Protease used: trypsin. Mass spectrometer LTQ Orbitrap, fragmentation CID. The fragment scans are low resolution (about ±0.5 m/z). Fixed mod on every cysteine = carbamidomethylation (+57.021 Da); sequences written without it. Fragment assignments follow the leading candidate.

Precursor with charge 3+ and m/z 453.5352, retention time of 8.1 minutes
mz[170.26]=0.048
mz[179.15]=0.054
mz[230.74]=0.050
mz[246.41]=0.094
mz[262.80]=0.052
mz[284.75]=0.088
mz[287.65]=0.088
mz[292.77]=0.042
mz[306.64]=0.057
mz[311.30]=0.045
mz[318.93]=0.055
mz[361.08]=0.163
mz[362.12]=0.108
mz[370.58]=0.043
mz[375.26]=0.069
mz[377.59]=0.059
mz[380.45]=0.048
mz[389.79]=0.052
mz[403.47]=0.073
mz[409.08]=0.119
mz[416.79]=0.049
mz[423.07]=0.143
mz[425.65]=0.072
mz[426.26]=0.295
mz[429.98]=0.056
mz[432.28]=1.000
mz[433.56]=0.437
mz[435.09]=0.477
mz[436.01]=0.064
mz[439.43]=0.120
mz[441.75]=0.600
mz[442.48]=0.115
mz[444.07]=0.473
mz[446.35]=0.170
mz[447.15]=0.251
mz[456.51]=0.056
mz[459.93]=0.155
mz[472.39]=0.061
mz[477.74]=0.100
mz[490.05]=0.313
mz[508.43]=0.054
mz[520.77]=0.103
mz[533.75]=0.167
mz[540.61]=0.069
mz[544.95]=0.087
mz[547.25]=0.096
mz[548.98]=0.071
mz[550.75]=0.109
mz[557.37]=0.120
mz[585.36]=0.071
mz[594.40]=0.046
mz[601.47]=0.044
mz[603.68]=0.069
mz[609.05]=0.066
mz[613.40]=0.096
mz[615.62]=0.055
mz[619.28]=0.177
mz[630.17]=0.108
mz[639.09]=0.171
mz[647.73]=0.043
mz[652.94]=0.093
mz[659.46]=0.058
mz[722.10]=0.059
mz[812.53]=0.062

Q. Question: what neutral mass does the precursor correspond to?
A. 1357.584 Da, the result of (m/z minus 1.00728) times 3.

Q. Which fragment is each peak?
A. y3 +EAR = 375.26, y4 +D = 490.05, y5 +E = 619.28, y6²⁺ +T = 361.08, b4²⁺ = 284.75, b5 +A = 639.09, b6²⁺ +T = 370.58, b7²⁺ +E = 435.09, b9²⁺ +DE = 557.37, b7-H2O²⁺ = 426.26

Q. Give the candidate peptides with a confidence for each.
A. M[+15.9949]YKEATEDEAR
Probability: 99%

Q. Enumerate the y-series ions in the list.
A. y3, y4, y5 and y6.

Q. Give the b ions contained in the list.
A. b4, b5, b6, b7 and b9.

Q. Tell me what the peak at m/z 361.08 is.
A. What appears at m/z 361.08 is y6²⁺, namely the last 6 residues (TEDEAR), charge 2+.